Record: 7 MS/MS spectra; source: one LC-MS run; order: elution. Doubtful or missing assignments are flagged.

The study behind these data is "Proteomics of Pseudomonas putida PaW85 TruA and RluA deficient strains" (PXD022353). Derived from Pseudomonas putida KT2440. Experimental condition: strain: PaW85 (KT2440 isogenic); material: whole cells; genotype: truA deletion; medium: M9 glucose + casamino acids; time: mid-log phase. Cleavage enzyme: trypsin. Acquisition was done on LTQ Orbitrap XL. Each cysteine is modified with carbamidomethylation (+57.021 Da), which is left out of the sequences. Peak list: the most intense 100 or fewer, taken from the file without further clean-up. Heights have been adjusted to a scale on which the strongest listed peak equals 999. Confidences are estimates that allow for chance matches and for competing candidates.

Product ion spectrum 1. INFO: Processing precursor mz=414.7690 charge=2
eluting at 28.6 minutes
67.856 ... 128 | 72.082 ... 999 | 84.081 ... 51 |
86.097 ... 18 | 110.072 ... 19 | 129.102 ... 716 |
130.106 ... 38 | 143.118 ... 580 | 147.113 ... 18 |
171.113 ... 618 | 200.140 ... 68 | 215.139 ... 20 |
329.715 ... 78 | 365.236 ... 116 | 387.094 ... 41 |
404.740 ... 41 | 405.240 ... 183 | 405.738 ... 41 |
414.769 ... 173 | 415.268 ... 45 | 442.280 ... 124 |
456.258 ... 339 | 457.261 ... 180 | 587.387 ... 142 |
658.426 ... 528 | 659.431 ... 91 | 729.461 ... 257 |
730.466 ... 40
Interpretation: VAAGAIAKK [0.80]
Precursor neutral mass: 827.523 Da
Fragment assignments: 72.082 (immonium V); 84.081 (immonium K-NH3); 86.097 (immonium L/I); 129.102 (y1-H2O); 130.106 (y1-H2O 13C); 143.118 (a2); 147.113 (y1); 171.113 (b2); 200.140 (int(AK)); 329.715 (y7²⁺); 365.236 (y8²⁺); 414.769 (precursor²⁺); 415.268 (precursor²⁺ 13C); 587.387 (y6); 658.426 (y7); 659.431 (y7 13C); 729.461 (y8); 730.466 (y8 13C)

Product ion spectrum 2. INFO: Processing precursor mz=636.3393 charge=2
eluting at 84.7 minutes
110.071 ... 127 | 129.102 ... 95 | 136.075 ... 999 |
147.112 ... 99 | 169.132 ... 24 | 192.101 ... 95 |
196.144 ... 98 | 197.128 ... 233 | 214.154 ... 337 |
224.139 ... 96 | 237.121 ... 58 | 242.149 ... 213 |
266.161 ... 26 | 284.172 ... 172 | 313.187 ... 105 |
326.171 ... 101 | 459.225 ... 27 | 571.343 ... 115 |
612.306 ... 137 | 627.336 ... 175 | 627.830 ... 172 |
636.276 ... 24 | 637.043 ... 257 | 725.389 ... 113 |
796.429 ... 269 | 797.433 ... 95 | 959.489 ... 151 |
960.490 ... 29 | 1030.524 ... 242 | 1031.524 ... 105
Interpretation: LGAADLAIWDAR [0.40]; or AVAANEGDKAGIR [0.10]
More than one sequence is compatible with the scan.
Precursor neutral mass: 1270.664 Da
Fragment assignments (first sequence): 214.154 (a3); 224.139 (b3-H2O); 242.149 (b3); 313.187 (b4); 627.336 (precursor-H2O²⁺); 959.489 (y8); 960.490 (y8 13C); 1030.524 (y9); 1031.524 (y9 13C)

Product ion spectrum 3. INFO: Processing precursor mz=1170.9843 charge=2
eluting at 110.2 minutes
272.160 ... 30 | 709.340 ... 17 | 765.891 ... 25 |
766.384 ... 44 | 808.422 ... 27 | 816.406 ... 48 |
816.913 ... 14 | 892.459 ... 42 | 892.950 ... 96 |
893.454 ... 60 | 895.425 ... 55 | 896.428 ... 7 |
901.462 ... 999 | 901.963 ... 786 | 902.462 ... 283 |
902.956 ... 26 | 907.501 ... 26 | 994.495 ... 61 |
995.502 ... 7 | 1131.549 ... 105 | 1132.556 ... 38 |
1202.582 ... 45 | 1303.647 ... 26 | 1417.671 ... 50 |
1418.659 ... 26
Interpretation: unidentified
Precursor neutral mass: 2339.954 Da

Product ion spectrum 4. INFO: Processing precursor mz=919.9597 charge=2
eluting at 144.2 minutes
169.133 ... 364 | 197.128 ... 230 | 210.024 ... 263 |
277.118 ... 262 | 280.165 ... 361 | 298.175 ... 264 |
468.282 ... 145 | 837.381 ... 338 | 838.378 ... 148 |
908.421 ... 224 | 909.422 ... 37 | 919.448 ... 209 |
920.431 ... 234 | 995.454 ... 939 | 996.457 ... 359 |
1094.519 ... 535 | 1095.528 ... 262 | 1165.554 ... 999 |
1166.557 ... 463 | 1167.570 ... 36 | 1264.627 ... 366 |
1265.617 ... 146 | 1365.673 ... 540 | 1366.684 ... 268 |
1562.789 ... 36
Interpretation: unassigned
Precursor neutral mass: 1837.905 Da

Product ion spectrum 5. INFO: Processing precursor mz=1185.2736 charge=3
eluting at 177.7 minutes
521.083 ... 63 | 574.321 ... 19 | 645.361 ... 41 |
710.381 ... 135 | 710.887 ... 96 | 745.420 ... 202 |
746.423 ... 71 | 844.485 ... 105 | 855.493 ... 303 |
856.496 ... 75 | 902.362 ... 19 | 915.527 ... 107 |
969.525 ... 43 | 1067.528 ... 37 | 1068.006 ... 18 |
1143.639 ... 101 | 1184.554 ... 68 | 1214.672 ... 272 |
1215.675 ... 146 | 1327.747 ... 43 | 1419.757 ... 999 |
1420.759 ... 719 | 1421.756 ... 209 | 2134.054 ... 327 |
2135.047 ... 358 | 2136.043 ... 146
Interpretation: none found
Precursor neutral mass: 3552.799 Da

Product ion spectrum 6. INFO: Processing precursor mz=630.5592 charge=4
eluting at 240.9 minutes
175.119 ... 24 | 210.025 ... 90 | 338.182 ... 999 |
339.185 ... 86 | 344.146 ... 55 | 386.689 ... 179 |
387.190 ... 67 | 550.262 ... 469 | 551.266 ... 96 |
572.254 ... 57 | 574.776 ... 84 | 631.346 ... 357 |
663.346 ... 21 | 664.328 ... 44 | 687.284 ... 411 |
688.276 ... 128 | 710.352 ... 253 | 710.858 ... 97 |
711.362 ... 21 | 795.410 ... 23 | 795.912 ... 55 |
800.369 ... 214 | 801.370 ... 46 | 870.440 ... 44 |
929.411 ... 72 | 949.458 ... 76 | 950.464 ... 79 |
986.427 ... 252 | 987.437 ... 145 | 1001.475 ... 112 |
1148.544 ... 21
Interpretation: DWRNDIEGLGTLFSNHIPDYR selected as M+1 [0.90]
Monoisotopic mass: 2517.2037 Da
Backbone bonds with an ion: 12 of 20
Precursor neutral mass: 2518.208 Da (M+1 peak)
Fragment assignments: 175.119 (y1); 338.182 (y2); 339.185 (y2 13C); 344.146 (b5²⁺); 550.262 (y4); 551.266 (y4 13C); 572.254 (b4); 574.776 (y9²⁺); 663.346 (y5); 687.284 (b5); 710.352 (y12²⁺); 710.858 (y12²⁺ 13C); 711.362 (y12²⁺ 13C2); 795.410 (y14²⁺); 795.912 (y14²⁺ 13C); 800.369 (b6); 801.370 (b6 13C); 929.411 (b7); 986.427 (b8); 987.437 (b8 13C); 1001.475 (y8); 1148.544 (y9)

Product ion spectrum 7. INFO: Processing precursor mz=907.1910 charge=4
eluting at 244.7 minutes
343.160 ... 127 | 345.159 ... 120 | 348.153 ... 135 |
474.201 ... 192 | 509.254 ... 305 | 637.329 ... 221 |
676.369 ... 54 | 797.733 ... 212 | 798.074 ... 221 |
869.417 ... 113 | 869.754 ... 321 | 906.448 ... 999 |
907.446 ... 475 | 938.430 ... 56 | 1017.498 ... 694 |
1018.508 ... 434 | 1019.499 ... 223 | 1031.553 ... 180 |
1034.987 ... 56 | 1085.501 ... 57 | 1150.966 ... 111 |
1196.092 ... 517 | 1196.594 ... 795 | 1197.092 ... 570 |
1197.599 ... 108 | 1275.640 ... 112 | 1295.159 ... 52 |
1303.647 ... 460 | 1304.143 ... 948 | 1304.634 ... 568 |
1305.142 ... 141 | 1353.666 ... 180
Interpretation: none found
Precursor neutral mass: 3624.735 Da